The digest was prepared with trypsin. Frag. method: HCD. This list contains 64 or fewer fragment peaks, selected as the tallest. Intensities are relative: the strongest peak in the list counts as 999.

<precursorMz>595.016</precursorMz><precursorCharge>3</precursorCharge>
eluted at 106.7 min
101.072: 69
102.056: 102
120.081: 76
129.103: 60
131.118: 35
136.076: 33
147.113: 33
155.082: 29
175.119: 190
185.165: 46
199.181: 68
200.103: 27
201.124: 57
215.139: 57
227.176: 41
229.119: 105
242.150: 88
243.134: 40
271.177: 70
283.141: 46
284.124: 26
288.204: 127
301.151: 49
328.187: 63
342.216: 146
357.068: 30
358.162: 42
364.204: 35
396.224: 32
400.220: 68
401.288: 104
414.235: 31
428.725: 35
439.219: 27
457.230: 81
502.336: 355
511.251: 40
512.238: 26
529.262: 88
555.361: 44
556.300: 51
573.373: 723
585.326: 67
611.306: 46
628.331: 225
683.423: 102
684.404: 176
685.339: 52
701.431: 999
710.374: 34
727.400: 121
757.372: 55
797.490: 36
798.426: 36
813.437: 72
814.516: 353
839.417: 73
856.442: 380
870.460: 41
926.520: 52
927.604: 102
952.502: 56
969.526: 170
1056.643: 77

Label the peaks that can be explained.
175.12 is y1, 288.20 is y2, 401.29 is y3, 502.34 is y4, 573.37 is y5, 701.43 is y6, 814.52 is y7, 927.60 is y8, 1056.64 is y9, 301.15 is b2, 400.22 is b3, 529.26 is b4, 628.33 is b5, 727.40 is b6, 364.20 is b6^2+, 856.44 is b7, 428.73 is b7^2+, 969.53 is b8, 271.18 is y2-NH3, 555.36 is y5-H2O, 683.42 is y6-H2O, 684.40 is y6-NH3, 342.22 is y6-H2O^2+, 797.49 is y7-NH3, 283.14 is b2-H2O, 284.12 is b2-NH3, 511.25 is b4-H2O, 512.24 is b4-NH3, 611.31 is b5-NH3, 710.37 is b6-NH3, 839.42 is b7-NH3, 952.50 is b8-NH3, 199.18 is internal-II-CO, 200.10 is internal-QA, 201.12 is internal-EV-CO, 215.14 is internal-TI, 227.18 is internal-II, 229.12 is internal-EV, 242.15 is internal-IQ, 243.13 is internal-EI, 328.19 is internal-VEV, 358.16 is internal-EVE, 414.24 is internal-IQAT, 457.23 is internal-EVEV, 101.07 is imm. Q, 102.06 is imm. E

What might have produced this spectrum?
[Carbamyl]-KEVEVVEIIQATIIR, 99%